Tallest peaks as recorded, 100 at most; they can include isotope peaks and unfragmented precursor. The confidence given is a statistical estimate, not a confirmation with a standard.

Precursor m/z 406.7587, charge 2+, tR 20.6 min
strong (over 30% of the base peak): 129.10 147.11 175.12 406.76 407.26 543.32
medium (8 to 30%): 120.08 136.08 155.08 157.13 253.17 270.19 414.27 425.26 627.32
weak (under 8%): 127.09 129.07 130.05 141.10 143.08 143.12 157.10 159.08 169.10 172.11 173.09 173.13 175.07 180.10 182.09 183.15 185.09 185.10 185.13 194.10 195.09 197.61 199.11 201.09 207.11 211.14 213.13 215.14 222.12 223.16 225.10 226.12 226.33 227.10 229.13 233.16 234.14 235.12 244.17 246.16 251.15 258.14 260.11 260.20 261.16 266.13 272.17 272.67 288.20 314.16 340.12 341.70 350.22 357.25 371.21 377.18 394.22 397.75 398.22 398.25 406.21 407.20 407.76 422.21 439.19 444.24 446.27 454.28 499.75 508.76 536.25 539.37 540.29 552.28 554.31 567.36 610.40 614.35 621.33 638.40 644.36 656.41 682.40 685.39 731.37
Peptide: LRPSLAR [almost certain]
Elemental formula: C35H65N13O9
Explained intensity: 44%
Residues whose order the peaks leave open: none
Fragment ions: 175.12 = y1 | 229.13 = y2-NH3 | 246.16 = y2 | 253.17 = b2-NH3 | 270.19 = b2 | 272.17 = y5^2+ | 272.67 = y5^2+ iso1 | 341.70 = y6-NH3^2+ | 350.22 = y6^2+ | 397.75 = parent-H2O^2+ | 398.25 = parent-NH3^2+ | 406.76 = parent^2+ | 407.26 = parent^2+ iso1 | 407.76 = parent^2+ iso2 | 446.27 = y4 | 454.28 = b4 | 539.37 = a5 | 543.32 = y5 | 567.36 = b5 | 610.40 = a6 | 638.40 = b6 | 682.40 = y6-NH3
Another precursor seems to contribute: QAAEGPLK [z=2] - 147.11 = y1 | 260.20 = y2 | 357.25 = y3 | 414.27 = y4 | 614.35 = y6 | 685.39 = y7

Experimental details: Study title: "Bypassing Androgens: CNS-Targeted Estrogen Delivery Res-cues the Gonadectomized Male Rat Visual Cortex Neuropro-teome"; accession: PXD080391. Sample from Rattus norvegicus. Conditions of this sample: strain: Brown Norway; material: visual cortex; treatment: orchiectomy. The peptides come from proteins digested with trypsin. Acquired on Orbitrap Exploris 480.